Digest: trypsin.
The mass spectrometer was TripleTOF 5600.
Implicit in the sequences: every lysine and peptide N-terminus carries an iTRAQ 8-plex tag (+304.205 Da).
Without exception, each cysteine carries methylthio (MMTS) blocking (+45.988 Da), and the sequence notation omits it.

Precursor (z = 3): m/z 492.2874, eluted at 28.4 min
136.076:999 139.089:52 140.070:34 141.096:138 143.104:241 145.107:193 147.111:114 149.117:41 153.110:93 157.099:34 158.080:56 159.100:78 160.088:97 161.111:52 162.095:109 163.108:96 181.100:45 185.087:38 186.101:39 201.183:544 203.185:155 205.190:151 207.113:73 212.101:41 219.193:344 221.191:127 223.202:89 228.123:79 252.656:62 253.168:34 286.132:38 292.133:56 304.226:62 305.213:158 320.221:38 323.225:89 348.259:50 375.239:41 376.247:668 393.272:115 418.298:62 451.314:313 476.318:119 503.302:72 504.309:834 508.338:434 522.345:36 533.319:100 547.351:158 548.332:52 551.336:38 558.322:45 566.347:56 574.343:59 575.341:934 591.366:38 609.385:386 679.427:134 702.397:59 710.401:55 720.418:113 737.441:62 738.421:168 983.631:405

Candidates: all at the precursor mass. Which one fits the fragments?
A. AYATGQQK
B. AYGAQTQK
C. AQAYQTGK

The answer is AQAYQTGK, option C. Series b and y, matched ions: 2 for A, 2 for B and 7 for C.

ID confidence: confident
Peaks accounted for:
136.076: imm(Y)
575.341: b3
504.309: b2
376.247: b1
508.338: y2
609.385: y3
451.314: y1
547.351: a3
305.213: intact tag
720.418: y4-NH3
737.441: y4
558.322: b3-NH3
591.366: y3-H2O